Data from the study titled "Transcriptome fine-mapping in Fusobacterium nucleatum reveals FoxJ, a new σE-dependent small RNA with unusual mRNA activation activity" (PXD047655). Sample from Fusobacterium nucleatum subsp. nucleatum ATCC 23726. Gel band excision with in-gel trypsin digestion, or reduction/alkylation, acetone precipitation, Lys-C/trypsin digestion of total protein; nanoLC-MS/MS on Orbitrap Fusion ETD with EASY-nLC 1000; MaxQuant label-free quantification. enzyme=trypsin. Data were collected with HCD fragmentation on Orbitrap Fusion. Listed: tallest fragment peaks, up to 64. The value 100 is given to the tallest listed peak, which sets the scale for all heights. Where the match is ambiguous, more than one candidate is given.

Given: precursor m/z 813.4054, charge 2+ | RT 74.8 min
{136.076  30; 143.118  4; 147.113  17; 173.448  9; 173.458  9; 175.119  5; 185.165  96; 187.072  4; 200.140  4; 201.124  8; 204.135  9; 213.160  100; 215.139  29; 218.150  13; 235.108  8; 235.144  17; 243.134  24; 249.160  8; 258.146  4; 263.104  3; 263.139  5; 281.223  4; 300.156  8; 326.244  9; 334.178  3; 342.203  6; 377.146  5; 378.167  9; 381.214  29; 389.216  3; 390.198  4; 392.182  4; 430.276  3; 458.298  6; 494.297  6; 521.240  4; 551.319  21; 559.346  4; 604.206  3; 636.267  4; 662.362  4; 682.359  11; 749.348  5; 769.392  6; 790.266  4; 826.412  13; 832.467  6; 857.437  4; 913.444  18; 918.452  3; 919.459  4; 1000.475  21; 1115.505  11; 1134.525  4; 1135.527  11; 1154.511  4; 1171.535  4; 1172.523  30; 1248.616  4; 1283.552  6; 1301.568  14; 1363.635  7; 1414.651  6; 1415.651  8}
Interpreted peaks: b2+ = 213.16, a2+ = 185.17, Y immonium = 136.08, internal IE-CO = 215.14, y3+ = 381.21, internal IE = 243.13, y5+ = 551.32, y10+ = 1000.48, y9+ = 913.44, y1+ = 147.11, y2+ = 218.15, y8+ = 826.41, y6+ = 682.36, b12-NH3+ = 1115.51, b3+ = 326.24, internal YA = 235.11, internal IEG = 300.16, y2-NH3+ = 201.12, y4+ = 494.30, y7+ = 769.39, y13-NH3+ = 1283.55, internal VIE = 342.20, y2-H2O+ = 200.14, internal EG = 187.07, b9+ = 857.44, y12+ = 1171.54, y12-NH3+ = 1154.51, internal GIY = 334.18
Proposed peptide: IVIEGNSSGSMGIYAK (0.90)
Calculated mass: 1624.8131 Da
Share of listed intensity explained: 69%
Backbone bonds with an ion: 13 of 15
Protein: Outer membrane autotransporter barrel domain protein (HMPREF0397_1639, D5REK4)
Precursor neutral mass: 1624.796 Da